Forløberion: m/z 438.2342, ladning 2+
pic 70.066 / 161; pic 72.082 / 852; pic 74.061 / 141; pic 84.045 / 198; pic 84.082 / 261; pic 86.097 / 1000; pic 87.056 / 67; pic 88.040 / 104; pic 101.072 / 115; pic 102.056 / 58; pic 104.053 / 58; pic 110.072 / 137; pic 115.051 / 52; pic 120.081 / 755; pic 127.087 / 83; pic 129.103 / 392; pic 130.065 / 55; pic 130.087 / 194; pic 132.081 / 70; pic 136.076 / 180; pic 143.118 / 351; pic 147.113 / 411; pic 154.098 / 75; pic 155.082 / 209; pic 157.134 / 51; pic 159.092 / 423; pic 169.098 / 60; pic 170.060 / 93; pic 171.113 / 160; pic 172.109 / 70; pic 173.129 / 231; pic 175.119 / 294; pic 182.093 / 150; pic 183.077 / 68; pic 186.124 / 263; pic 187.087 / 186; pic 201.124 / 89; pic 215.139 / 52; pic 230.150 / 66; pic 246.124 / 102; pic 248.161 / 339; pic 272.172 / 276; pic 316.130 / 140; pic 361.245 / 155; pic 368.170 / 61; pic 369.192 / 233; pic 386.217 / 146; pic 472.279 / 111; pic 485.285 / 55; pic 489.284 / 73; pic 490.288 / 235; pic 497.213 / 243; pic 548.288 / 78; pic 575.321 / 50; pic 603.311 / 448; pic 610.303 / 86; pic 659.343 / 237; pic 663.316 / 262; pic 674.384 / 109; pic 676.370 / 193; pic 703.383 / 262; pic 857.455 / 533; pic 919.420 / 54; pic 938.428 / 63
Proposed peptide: QAWELTK [about even, 50%]; or QAWEITK [about even, 50%]
Leucine and isoleucine cannot be told apart here.
Measured neutral mass: 874.454 Da
Labelled peaks, taking the likeliest candidate: Imm-T at 74.061, Imm-E-H2O at 84.045, Imm-K-NH3 at 84.082, Imm-L/I at 86.097, a1 at 101.072, Imm-E at 102.056, y1-H2O at 129.103, y1-NH3 at 130.087, y1 at 147.113, Imm-W at 159.092, a2 at 172.109, b2-H2O at 182.093, b2-NH3 at 183.077, y2-H2O at 230.150, y2 at 248.161, y3 at 361.245, b3-H2O at 368.170, y4-H2O at 472.279, y4 at 490.288, b4-H2O at 497.213, b5-H2O at 610.303, y5-NH3 at 659.343, y5 at 676.370

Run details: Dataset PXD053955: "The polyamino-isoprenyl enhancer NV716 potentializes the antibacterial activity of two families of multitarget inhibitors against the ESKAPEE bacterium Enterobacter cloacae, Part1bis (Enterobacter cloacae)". Source species: Enterobacter cloacae. Sample details: strain: ATCC 23355; material: cell lysate; extract: streptavidin enrichment of click-labelled proteins. Protease for the digest: trypsin. Source instrument: Q Exactive Plus. Processing: isotope clusters collapsed and converted to charge 1; other peaks left as measured.